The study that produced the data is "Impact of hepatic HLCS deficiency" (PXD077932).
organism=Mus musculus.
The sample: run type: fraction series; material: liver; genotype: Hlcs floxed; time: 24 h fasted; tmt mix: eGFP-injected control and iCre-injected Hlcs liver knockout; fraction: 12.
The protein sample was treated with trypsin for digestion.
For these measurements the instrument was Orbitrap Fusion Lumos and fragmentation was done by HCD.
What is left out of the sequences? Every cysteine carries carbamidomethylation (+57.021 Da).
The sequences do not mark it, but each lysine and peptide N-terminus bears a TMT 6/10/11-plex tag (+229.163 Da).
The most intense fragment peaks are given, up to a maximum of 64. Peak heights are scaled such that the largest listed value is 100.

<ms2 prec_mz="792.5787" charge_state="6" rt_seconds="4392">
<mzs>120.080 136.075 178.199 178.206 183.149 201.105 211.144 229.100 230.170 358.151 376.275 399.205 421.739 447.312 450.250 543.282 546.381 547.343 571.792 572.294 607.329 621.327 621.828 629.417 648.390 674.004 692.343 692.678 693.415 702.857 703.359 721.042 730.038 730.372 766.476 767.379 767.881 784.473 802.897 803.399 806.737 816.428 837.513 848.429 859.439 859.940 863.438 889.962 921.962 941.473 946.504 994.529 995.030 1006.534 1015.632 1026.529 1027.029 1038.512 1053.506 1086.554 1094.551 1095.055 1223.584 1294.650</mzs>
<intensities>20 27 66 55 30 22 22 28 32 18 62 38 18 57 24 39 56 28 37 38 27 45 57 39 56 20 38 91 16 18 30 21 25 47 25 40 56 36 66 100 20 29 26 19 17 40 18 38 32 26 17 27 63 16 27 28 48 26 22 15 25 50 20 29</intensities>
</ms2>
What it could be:
1. AFVTHGGAN(+0.98)GVYEAIYHGIPMIGIPLFGEQHDNIAHM(+15.99)VAK	85%
Modified residues: deamidation on N9 and oxidation on M37
Molecular formula: C211[13C]8H331N53[15N]2O59S2
Cleavages seen: 18 of 39
Residues whose order the peaks leave open: A1-V3, H5-G6, A8-N9, Y16-G18, P20-I24, P25-H36
Annotated peaks:
376.275: y1
447.312: y2
546.381: y3
693.415: y4
1026.529: y16 2+
547.343: b3
648.390: b4
421.739: b6 2+
450.250: b7 2+
543.282: b9 2+
571.792: b10 2+
621.327: b11 2+
702.857: b12 2+
767.379: b13 2+
802.897: b14 2+
859.439: b15 2+
692.343: b18 3+
1094.551: b19 2+
730.038: b19 3+
629.417: y4-CH4SO
766.476: y5-CH4SO
837.513: y6-CH4SO
994.529: y16-CH4SO 2+
358.151: internal YHG
399.205: internal GIPM
120.080: imm. F
136.075: imm. Y
230.170: intact tag
572.294: b10 2+ iso1
621.828: b11 2+ iso1
692.678: b18 3+ iso1
703.359: b12 2+ iso1
730.372: b19 3+ iso1
767.881: b13 2+ iso1
803.399: b14 2+ iso1
995.030: y16-CH4SO 2+ iso1
1027.029: y16 2+ iso1
1095.055: b19 2+ iso1